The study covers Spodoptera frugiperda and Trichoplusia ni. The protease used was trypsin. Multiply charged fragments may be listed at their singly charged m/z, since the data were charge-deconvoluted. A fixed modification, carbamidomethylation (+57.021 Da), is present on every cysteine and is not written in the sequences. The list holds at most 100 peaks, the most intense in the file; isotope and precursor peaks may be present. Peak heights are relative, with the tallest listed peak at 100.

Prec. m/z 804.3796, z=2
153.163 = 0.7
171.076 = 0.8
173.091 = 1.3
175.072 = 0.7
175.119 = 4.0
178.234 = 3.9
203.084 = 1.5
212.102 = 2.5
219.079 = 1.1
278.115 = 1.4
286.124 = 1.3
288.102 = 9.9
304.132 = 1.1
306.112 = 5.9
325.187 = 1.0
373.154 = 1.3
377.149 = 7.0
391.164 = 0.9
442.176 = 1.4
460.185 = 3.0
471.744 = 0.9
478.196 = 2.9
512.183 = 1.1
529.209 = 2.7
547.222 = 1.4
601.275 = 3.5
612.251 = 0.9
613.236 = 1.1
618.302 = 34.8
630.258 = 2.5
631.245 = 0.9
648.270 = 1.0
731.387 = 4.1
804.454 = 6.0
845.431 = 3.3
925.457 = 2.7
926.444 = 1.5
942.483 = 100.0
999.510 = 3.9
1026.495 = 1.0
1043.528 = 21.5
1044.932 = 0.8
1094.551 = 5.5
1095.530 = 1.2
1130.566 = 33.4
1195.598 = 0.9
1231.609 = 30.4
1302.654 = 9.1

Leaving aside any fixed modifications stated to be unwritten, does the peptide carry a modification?
Modifications to report: none.

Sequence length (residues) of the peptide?
16 residues.

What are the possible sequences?
SSMATSTPNLPGSMAR
ID confidence: firm, 99%

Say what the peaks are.
175.12 y1
618.30 y6
731.39 y7
845.43 y8
942.48 y9
471.74 y9^2+
1043.53 y10
1130.57 y11
1231.61 y12
1302.65 y13
175.07 b2
306.11 b3
377.15 b4
478.20 b5
601.28 y6-17
925.46 y9-17
1026.50 y10-17
288.10 b3-18
460.19 b5-18
547.22 b6-18
648.27 b7-18
278.12 a3
173.09 int. AT
203.08 int. MA
212.10 int. PN
219.08 int. SM
286.12 int. MAT-18
304.13 int. MAT
325.19 int. PNL
373.15 int. PGSM
391.16 int. SMAT

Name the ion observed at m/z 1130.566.
That peak, m/z 1130.566, is y11: the last 11 residues (STPNLPGSMAR), charge 1+.